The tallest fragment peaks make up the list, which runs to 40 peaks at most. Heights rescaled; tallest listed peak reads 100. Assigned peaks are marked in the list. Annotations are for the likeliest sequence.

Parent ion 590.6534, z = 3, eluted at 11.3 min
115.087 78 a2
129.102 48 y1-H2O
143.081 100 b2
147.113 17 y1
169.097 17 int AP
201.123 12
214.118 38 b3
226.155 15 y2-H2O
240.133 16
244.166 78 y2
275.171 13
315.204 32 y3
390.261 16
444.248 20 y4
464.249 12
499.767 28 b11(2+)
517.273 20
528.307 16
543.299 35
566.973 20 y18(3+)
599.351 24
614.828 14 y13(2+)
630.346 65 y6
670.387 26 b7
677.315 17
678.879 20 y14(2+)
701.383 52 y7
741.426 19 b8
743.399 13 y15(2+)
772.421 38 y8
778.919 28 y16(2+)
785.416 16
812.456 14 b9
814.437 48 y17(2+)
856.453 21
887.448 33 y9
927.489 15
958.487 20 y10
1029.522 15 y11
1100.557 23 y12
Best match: AAAAEKKAAADAASVEAPK
Match confidence: 99%
Close rivals: nothing close
Modifications: none; Formula: C75H128N22O27; Error: +3.6 ppm; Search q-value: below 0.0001; Protein match: Uncharacterized protein (Amuc_1129, B2UR70); Protein's organism: Akkermansia muciniphila; Measured neutral mass: 1768.938 Da; Stretches of unproven order: S14-V15

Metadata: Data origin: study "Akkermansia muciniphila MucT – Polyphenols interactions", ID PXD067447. Source organism: Akkermansia muciniphila ATCC BAA-835. The protease here was trypsin. Instrument and fragmentation method: Orbitrap Exploris 480, HCD.